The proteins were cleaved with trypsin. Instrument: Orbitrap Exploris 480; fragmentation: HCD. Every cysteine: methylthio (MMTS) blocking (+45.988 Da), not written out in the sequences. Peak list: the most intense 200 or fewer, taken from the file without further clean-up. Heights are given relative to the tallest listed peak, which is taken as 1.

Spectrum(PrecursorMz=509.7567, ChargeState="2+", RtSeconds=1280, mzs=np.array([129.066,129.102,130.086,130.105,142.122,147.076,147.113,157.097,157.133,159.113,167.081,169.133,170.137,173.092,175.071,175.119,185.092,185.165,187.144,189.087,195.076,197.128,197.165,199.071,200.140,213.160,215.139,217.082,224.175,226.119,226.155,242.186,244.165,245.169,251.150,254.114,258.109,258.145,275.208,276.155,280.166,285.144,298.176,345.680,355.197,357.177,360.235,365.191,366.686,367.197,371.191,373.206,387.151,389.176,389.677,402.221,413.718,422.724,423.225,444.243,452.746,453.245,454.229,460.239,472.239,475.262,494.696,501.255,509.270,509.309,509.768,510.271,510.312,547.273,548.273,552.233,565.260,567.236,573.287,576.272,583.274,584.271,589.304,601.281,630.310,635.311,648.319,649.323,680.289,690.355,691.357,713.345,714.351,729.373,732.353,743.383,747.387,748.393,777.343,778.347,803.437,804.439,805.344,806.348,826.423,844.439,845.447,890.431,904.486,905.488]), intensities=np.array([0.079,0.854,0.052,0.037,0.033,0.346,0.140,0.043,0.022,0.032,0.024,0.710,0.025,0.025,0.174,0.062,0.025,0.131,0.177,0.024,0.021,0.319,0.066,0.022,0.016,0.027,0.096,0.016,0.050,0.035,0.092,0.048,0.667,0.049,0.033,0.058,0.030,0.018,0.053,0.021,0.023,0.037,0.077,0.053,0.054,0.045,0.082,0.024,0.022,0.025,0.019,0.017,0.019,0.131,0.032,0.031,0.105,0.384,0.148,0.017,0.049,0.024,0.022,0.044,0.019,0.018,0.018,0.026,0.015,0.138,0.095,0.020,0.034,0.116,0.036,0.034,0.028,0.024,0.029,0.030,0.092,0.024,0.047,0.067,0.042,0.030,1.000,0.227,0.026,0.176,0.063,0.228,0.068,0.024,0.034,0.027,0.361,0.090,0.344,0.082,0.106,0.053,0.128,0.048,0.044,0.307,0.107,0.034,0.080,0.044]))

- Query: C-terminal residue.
  That is lysine (K).

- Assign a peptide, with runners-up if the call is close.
  1) SSPVTSSEPK, probability 0.99

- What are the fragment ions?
  y6	648.32
y1-H2O	129.10
int. PV-CO	169.13
y2	244.17
y8(2+)	422.72
y7	747.39
a2	147.08
int. PV	197.13
y8	844.44
y6 isotope	649.32
b2	175.07
y8(2+) isotope	423.23
y1	147.11
y5	547.27
y8 isotope	845.45
y8-H2O(2+)	413.72
y2-H2O	226.16
y7 isotope	748.39
int. PVT	298.18
int. PVTSSE	601.28
b3-H2O	254.11
y3-H2O	355.20
y1-NH3	130.09
y2 isotope	245.17
y4	460.24
y8-H2O	826.42
int. SP-CO	157.10
y6-H2O	630.31
y1-H2O isotope	130.11
y5 isotope	548.27
int. SP	185.09
int. PV-CO isotope	170.14
y7-H2O	729.37
int. TS	189.09
y7-H2O(2+)	365.19
int. SP-H2O	167.08
int. PVT-H2O	280.17
int. SE-H2O	199.07
b5-H2O	454.23
b4	371.19
b5	472.24
a5	444.24
y3	373.21
int. SE	217.08

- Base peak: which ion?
  The signal at m/z 648.319 is annotated y6: the last 6 residues (TSSEPK), charge 1+.

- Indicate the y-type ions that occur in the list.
  y1, y2, y3, y4, y5, y6, y7 and y8.

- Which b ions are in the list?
  b2, b4 and b5.